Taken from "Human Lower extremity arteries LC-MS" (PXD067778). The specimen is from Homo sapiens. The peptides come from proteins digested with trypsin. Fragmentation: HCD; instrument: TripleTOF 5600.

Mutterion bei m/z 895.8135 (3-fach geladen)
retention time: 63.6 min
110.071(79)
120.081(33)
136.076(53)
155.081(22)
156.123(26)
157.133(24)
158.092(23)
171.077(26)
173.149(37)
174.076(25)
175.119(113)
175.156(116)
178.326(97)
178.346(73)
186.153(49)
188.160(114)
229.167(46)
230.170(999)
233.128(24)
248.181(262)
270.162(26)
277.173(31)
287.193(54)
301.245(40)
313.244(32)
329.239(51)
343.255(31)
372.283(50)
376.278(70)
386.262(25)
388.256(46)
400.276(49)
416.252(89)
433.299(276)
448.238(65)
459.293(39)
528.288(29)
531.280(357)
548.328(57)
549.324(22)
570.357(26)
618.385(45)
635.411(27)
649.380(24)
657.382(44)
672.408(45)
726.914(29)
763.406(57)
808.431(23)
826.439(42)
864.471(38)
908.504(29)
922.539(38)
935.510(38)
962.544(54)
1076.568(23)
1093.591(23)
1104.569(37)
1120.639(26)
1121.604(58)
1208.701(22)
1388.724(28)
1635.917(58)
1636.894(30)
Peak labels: {"y1 +K[TMT6plex]": 376.278, "y2 +G": 433.299, "y3 +D": 548.328, "y4 +T": 649.380, "y6 +TN": 864.471, "y7 +A": 935.510, "b1 +[TMT6plex]-W": 416.252, "b2 +D": 531.280, "b10++": 826.439, "a1": 388.256, "int PYK[TMT6plex]": 618.385, "imm(F)": 120.081, "imm(Y)": 136.076, "tag ion": 230.170}
Candidates:
- [TMT6plex]-WDPYK[TMT6plex]QGFGNVATNTDGK[TMT6plex] 99%
Molecular formula: C113[13C]12H188N27[15N]3O35 | Monoisotopic mass: 2684.4167 Da | Error: +0.7 ppm | Share of listed intensity explained: 48% | Neutral mass: 2684.419 Da | Order not fixed by the main ion series: P3-N10, T13-N14